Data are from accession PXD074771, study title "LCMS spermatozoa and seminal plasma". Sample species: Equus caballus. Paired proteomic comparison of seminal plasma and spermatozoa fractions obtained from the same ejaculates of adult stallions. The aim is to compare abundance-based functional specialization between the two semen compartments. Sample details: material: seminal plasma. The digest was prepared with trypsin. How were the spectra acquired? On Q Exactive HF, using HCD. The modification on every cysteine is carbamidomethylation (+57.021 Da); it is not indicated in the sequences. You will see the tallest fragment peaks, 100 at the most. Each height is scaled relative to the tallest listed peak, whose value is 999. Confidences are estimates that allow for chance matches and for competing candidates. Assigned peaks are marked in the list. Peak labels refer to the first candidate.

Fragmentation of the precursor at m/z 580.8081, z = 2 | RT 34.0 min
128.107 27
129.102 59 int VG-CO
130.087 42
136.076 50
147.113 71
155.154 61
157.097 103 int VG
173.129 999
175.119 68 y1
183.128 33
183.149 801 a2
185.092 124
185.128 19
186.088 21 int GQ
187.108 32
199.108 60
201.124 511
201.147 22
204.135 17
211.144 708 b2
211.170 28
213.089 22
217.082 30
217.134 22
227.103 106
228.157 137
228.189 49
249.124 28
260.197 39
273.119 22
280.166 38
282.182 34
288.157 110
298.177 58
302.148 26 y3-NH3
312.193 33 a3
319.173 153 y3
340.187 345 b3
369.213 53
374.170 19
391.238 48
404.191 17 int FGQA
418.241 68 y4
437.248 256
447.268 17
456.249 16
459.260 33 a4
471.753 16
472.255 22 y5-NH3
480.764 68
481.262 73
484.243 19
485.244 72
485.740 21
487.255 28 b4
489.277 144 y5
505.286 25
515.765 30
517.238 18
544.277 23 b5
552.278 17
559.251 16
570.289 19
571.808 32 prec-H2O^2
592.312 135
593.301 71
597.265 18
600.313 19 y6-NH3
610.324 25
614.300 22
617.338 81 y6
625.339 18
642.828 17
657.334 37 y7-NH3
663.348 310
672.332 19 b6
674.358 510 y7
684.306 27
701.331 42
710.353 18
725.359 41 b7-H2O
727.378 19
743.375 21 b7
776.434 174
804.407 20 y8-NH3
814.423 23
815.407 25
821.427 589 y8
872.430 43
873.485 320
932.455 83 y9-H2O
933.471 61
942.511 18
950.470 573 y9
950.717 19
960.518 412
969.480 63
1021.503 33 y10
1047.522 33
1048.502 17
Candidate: (+26)-LAEFGQAVGSR
Certainty: 0.80
Neutral mass: 1159.602 Da